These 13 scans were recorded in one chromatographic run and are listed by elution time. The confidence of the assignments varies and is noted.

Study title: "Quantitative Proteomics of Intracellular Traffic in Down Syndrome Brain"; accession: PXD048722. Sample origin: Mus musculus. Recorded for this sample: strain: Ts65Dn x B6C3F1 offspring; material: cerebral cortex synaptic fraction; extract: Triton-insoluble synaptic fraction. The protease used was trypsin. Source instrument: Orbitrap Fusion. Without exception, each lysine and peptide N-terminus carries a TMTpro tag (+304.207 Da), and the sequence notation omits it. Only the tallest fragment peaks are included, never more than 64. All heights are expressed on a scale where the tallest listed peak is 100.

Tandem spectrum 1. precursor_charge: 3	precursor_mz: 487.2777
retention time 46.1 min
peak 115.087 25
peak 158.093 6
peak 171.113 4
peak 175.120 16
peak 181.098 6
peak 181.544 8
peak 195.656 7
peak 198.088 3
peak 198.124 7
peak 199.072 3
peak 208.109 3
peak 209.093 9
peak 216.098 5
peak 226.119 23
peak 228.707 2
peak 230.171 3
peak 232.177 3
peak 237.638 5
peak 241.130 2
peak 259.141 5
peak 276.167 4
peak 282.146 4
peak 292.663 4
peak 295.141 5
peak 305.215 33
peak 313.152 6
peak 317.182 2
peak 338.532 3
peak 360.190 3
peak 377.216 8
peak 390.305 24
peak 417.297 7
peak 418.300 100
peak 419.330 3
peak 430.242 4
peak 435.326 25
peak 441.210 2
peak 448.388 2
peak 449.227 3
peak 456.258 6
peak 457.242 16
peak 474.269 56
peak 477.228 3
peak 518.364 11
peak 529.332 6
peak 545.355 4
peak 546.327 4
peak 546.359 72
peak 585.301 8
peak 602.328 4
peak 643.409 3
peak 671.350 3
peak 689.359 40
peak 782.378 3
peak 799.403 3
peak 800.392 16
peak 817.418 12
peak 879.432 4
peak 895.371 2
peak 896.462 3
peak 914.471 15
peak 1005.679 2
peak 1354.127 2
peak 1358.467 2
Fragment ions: 175.120 y1 | 276.167 y2 | 377.216 y3 | 474.269 y4 | 237.638 y4(2+) | 602.328 y5 | 689.359 y6 | 817.418 y7 | 914.471 y8 | 418.300 b1 | 546.359 b2 | 643.409 b3 | 158.093 y1-NH3 | 259.141 y2-NH3 | 360.190 y3-NH3 | 456.258 y4-H2O | 457.242 y4-NH3 | 585.301 y5-NH3 | 292.663 y5-H2O(2+) | 671.350 y6-H2O | 799.403 y7-H2O | 800.392 y7-NH3 | 896.462 y8-H2O | 449.227 y8-NH3(2+) | 529.332 b2-NH3 | 390.305 a1 | 518.364 a2 | 198.088 int QS-H2O | 198.124 int QP-CO | 216.098 int QS | 226.119 int QP | 295.141 int PQS-H2O | 313.152 int PQS | 441.210 int QPQS | 305.215 tag ion
Call: LQPQSQPTTR, probability 0.99

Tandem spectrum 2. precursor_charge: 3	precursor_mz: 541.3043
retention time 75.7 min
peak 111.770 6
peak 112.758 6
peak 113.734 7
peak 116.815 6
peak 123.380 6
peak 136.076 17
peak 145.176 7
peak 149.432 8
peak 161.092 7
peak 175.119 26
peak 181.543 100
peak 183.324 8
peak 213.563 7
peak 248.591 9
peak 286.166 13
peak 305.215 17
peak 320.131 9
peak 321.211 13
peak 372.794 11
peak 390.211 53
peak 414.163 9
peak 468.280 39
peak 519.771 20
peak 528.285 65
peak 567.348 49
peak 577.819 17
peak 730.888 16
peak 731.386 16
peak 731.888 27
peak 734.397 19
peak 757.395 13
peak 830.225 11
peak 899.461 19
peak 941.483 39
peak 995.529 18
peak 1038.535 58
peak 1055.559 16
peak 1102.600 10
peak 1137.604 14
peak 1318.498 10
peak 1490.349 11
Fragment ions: 175.119 y1 | 390.211 y4 | 1055.559 y10 | 528.285 y10(2+) | 577.819 y11(2+) | 468.280 b1 | 567.348 b2 | 757.395 y7-NH3 | 941.483 y9-NH3 | 1038.535 y10-NH3 | 519.771 y10-NH3(2+) | 1137.604 y11-NH3 | 136.076 Imm-Y | 305.215 tag ion
Call: YVPPSLRDGASR, probability 0.90

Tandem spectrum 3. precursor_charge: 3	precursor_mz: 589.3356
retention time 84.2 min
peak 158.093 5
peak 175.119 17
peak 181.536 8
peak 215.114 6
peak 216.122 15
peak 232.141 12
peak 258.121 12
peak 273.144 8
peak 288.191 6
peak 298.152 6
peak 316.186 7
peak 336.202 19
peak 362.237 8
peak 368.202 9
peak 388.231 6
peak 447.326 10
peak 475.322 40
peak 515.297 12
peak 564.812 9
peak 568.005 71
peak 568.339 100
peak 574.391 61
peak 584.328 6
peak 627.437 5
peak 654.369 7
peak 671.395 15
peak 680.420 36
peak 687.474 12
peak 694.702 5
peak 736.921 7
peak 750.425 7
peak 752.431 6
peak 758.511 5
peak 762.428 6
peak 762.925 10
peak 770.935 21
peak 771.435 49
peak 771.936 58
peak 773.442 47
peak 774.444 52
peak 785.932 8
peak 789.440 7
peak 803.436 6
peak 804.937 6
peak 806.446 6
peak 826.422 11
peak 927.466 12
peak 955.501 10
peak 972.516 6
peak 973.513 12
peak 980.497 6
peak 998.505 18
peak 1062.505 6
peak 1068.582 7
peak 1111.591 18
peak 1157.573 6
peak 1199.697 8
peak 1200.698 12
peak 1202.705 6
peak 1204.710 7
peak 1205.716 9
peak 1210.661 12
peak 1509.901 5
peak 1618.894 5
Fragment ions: 175.119 y1 | 232.141 y2 | 368.202 y6(2+) | 362.237 b1 | 475.322 b2 | 574.391 b3 | 687.474 b4 | 758.511 b5 | 158.093 y1-NH3 | 215.114 y2-NH3 | 515.297 y5-CH4SO | 671.395 y6-CH4SO | 336.202 y6-CH4SO(2+) | 1062.505 y10-NH3 | 447.326 a2 | 568.005 p-CH4SO(3+) | 568.339 p-CH4SO(3+) iso1
Call: GIVIATGDRTVM(+15.99)GR, probability 0.99

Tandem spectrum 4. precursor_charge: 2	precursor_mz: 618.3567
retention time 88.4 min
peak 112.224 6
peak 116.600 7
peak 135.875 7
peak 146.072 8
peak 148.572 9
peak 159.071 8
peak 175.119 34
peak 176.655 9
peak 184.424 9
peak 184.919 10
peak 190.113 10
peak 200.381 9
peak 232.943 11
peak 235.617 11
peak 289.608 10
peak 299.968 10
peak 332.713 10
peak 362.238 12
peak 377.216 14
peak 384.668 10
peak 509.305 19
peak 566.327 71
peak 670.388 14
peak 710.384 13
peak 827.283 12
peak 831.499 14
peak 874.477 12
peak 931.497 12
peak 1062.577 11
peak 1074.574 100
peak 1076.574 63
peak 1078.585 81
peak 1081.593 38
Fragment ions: 175.119 y1 | 377.216 y3 | 670.388 y6 | 874.477 y8 | 362.238 b1 | 509.305 b2 | 566.327 b3 | 710.384 y7-NH3
Call: GFGPPVTTR, probability 0.98

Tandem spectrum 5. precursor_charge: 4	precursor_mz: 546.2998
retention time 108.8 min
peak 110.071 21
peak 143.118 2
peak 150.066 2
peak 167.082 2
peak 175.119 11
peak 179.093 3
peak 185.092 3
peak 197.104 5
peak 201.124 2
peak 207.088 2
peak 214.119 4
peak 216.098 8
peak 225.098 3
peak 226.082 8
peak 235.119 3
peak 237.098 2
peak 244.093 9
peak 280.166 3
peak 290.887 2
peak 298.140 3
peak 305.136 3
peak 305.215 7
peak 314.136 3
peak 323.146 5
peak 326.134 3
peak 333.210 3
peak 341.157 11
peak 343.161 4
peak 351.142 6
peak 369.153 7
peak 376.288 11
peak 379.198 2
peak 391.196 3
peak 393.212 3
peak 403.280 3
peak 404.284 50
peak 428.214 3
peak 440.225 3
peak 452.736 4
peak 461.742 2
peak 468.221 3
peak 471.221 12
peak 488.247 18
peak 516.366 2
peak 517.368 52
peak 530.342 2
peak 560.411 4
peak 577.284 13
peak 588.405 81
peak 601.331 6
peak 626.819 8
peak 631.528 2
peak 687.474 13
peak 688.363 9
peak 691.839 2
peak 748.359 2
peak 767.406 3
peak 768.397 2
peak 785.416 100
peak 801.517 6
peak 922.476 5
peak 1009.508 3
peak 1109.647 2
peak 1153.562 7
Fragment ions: 175.119 y1 | 391.196 y3 | 488.247 y4 | 601.331 y5 | 688.363 y6 | 785.416 y7 | 393.212 y7(2+) | 922.476 y8 | 461.742 y8(2+) | 1009.508 y9 | 1153.562 y11 | 577.284 y11(2+) | 626.819 y12(2+) | 748.359 y14(2+) | 404.284 b1 | 517.368 b2 | 588.405 b3 | 687.474 b4 | 801.517 b5 | 471.221 y4-NH3 | 767.406 y7-H2O | 768.397 y7-NH3 | 452.736 y8-H2O(2+) | 376.288 a1 | 560.411 a3 | 167.082 int PS-H2O | 185.092 int PS | 197.104 int SH-CO | 201.124 int SL | 207.088 int SH-H2O | 214.119 int VN | 216.098 int NE-CO | 225.098 int SH | 226.082 int NE-H2O | 235.119 int HP | 244.093 int NE | 314.136 int PSE | 343.161 int VNE | 369.153 int GSSH | 110.071 Imm-H | 305.215 tag ion
Call: VIAVNEVGSSHPSLPSER, probability 0.99

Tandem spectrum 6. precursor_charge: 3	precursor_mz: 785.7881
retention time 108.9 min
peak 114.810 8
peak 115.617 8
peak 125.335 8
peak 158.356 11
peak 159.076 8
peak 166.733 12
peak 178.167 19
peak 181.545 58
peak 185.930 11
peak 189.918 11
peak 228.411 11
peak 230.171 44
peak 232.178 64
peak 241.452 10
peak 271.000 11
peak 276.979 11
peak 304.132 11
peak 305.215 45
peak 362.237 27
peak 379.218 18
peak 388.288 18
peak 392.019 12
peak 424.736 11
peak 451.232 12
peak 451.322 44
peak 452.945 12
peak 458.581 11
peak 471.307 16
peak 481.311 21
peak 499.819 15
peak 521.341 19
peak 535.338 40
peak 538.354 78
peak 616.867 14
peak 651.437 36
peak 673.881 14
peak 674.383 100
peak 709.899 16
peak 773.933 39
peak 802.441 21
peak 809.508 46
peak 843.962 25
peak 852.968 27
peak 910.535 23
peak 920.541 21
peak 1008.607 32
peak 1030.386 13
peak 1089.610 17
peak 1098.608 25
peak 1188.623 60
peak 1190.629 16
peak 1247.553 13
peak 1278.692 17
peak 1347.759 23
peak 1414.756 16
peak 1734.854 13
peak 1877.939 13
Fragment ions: 451.322 y1 | 538.354 y2 | 651.437 y3 | 809.508 y5 | 1008.607 y7 | 1414.756 y11 | 362.237 b1 | 471.307 b3(2+) | 499.819 b4(2+) | 535.338 b5(2+) | 616.867 b6(2+) | 1347.759 b7 | 674.383 b7(2+) | 709.899 b8(2+) | 773.933 b9(2+) | 802.441 b10(2+) | 852.968 b11(2+) | 920.541 y6-NH3 | 843.962 b11-H2O(2+) | 481.311 a2 | 159.076 int GT | 305.215 tag ion
Call: GFKGAYDAQGTLSK, probability 0.99

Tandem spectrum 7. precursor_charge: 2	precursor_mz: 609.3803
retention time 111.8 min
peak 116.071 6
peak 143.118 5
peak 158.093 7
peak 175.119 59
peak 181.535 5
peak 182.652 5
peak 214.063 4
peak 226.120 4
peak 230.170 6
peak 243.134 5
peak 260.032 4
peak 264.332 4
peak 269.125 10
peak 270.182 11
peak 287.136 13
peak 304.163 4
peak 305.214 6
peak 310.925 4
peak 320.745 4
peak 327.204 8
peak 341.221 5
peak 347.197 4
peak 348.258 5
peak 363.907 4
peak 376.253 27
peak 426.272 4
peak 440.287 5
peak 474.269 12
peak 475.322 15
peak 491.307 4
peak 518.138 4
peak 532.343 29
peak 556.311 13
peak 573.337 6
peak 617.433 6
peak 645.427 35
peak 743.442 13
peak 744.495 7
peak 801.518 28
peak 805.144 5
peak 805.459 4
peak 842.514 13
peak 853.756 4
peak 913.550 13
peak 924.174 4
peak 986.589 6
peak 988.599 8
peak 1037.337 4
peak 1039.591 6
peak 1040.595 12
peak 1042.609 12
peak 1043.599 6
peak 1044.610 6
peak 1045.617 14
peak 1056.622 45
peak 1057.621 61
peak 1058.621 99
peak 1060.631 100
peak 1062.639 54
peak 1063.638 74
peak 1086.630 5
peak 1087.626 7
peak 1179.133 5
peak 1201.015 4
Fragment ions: 175.119 y1 | 304.163 y2 | 474.269 y4 | 573.337 y5 | 743.442 y7 | 842.514 y8 | 376.253 b1 | 475.322 b2 | 532.343 b3 | 645.427 b4 | 744.495 b5 | 801.518 b6 | 158.093 y1-NH3 | 287.136 y2-NH3 | 556.311 y5-NH3 | 348.258 a1 | 617.433 a4 | 270.182 int VGI | 327.204 int GIVG | 305.214 tag ion
Call: AVGIVGIER, probability 0.99

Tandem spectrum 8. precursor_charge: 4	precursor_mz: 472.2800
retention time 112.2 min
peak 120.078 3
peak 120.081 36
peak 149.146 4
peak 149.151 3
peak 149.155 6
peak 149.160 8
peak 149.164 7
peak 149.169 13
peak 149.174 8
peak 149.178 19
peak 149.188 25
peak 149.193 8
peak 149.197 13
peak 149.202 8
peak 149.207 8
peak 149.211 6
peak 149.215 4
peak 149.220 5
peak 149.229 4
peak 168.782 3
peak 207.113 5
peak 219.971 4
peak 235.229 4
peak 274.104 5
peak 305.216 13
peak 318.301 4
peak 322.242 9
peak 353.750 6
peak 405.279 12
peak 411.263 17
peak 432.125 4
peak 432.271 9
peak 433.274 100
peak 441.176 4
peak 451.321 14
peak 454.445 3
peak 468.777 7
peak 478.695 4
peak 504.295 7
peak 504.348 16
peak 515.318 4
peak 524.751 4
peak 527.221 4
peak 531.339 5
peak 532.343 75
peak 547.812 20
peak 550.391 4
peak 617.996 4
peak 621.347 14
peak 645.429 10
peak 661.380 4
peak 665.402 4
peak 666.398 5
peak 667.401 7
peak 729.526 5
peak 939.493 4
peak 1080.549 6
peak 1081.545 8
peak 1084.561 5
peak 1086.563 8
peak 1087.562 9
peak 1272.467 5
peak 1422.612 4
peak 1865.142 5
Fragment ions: 451.321 y1 | 550.391 y2 | 353.750 y3(2+) | 411.263 y4(2+) | 468.777 y5(2+) | 504.295 y6(2+) | 547.812 y7(2+) | 621.347 y8(2+) | 433.274 b1 | 532.343 b2 | 645.429 b3 | 515.318 b2-NH3 | 405.279 a1 | 504.348 a2 | 274.104 int SAD | 120.081 Imm-F | 305.216 tag ion
Call: QVLFSADDRVK, probability 0.99

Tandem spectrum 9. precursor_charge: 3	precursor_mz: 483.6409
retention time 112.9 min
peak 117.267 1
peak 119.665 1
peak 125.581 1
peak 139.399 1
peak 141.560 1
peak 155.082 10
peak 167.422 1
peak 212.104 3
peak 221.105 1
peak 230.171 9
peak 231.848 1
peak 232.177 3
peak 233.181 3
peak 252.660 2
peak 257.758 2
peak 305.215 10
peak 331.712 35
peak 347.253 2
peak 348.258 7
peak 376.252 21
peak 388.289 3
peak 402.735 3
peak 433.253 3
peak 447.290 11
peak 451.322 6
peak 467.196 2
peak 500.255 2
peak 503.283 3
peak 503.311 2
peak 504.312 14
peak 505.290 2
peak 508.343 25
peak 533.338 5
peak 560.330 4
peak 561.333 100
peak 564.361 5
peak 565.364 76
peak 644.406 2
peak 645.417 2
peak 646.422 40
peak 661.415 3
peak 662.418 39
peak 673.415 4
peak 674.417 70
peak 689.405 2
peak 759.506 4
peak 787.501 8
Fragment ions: 451.322 y1 | 508.343 y2 | 565.364 y3 | 662.418 y4 | 331.712 y4(2+) | 376.252 b1 | 447.290 b2 | 504.312 b3 | 561.333 b4 | 674.417 b5 | 787.501 b6 | 644.406 y4-H2O | 348.258 a1 | 533.338 a4 | 646.422 a5 | 759.506 a6 | 155.082 int PG | 212.104 int PGG | 305.215 tag ion
Call: AAGGLLPGGK, probability 0.99

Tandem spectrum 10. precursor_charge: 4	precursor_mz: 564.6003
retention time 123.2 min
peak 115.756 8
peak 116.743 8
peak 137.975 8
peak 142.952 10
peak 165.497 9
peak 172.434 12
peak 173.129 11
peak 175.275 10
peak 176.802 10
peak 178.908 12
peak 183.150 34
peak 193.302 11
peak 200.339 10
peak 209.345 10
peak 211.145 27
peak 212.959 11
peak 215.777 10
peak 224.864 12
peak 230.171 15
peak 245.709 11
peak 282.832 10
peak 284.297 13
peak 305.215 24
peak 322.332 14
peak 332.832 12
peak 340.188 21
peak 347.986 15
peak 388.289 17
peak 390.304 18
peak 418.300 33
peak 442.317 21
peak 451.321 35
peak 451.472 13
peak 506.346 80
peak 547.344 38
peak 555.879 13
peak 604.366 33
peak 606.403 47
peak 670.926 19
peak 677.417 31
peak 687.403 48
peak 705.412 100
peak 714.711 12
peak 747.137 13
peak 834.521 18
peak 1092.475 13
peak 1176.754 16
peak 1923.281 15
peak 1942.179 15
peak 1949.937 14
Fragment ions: 451.321 y1 | 442.317 y2(2+) | 506.346 y3(2+) | 555.879 y4(2+) | 606.403 y5(2+) | 670.926 y6(2+) | 418.300 b1 | 547.344 b2 | 604.366 b3 | 705.412 b4 | 687.403 b4-H2O | 390.304 a1 | 677.417 a4 | 183.150 int PL-CO | 211.145 int PL | 340.188 int PLE | 305.215 tag ion
Call: IEGTPLETVQKK, probability 0.99

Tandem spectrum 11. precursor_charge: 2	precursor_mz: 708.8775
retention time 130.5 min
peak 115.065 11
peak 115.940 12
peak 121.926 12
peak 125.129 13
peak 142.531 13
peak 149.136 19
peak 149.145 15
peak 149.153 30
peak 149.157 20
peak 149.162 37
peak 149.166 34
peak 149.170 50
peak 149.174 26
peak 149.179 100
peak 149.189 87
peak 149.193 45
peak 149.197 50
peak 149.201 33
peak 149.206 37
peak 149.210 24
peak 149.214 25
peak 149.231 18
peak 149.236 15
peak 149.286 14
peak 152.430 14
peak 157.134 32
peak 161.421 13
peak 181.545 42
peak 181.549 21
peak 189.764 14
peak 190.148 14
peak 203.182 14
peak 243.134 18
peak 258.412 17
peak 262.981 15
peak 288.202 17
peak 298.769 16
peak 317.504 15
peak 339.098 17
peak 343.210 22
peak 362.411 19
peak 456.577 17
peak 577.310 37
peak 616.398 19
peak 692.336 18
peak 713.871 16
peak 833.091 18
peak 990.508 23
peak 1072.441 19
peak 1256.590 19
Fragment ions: 343.210 y3 | 692.336 y6
Call: YVSAM(+15.99)TTPAR, probability 0.60; alternatively something else, probability 0.40

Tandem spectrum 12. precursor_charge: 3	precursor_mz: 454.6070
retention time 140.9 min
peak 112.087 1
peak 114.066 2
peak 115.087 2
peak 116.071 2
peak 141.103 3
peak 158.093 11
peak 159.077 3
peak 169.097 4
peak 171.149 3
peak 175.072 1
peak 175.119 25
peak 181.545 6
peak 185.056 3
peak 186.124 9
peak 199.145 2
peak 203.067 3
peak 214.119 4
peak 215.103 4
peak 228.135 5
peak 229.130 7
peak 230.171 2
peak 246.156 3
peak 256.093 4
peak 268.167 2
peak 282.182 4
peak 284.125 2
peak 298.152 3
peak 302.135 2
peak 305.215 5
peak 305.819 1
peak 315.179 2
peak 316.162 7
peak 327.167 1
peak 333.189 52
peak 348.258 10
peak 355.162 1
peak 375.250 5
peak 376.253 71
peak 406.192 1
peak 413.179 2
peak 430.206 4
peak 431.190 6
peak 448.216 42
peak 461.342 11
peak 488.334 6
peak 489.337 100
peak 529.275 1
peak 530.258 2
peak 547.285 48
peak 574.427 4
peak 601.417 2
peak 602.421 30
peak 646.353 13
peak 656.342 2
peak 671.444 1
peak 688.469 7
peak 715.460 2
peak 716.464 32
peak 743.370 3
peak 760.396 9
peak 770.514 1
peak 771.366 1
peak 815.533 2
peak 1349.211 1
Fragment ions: 175.119 y1 | 246.156 y2 | 333.189 y3 | 448.216 y4 | 547.285 y5 | 646.353 y6 | 760.396 y7 | 376.253 b1 | 489.337 b2 | 602.421 b3 | 716.464 b4 | 815.533 b5 | 158.093 y1-NH3 | 229.130 y2-NH3 | 315.179 y3-H2O | 316.162 y3-NH3 | 430.206 y4-H2O | 431.190 y4-NH3 | 529.275 y5-H2O | 530.258 y5-NH3 | 743.370 y7-NH3 | 348.258 a1 | 461.342 a2 | 574.427 a3 | 688.469 a4 | 159.077 int SA | 171.149 int VV-CO | 175.072 int DS-CO | 185.056 int DS-H2O | 186.124 int NV-CO | 199.145 int VV | 203.067 int DS | 214.119 int NV | 215.103 int VD | 228.135 int LN | 284.125 int VDS-H2O | 302.135 int VDS | 112.087 Imm-R-NH3 | 305.215 tag ion
Call: ALLNVVDSAR, probability 0.99

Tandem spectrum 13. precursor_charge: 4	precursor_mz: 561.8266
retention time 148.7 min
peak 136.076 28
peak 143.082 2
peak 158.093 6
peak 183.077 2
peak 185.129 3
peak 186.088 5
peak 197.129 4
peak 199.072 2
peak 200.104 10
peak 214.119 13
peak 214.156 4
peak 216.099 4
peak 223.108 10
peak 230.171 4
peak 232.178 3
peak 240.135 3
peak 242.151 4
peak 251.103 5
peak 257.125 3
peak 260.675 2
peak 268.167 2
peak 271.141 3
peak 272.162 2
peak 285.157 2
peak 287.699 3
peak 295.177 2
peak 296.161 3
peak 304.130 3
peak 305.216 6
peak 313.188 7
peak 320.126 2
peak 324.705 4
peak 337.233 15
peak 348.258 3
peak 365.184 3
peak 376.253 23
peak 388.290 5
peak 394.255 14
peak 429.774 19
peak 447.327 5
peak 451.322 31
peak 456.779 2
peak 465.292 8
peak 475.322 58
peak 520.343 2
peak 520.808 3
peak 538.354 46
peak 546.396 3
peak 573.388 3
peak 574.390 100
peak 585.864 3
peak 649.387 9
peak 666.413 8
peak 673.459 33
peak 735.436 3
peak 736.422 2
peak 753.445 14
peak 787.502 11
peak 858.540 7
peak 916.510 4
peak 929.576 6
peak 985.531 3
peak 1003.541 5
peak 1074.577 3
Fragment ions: 451.322 y1 | 538.354 y2 | 666.413 y3 | 753.445 y4 | 916.510 y5 | 1003.541 y6 | 1074.577 y7 | 376.253 b1 | 475.322 b2 | 574.390 b3 | 673.459 b4 | 787.502 b5 | 858.540 b6 | 929.576 b7 | 520.343 y2-H2O | 260.675 y2-H2O(2+) | 649.387 y3-NH3 | 324.705 y3-H2O(2+) | 735.436 y4-H2O | 736.422 y4-NH3 | 985.531 y6-H2O | 348.258 a1 | 447.327 a2 | 546.396 a3 | 143.082 int AA | 158.093 int NA-CO | 185.129 int LA | 186.088 int NA | 200.104 int AQ | 214.119 int VN | 214.156 int QL-CO | 216.099 int SQ | 223.108 int SY-CO | 242.151 int QL | 251.103 int SY | 257.125 int NAA | 271.141 int AAQ | 272.162 int LAS | 285.157 int VNA | 313.188 int VVN | 136.076 Imm-Y | 305.216 tag ion
Call: AVVVNAAQLASYSQSK, probability 0.99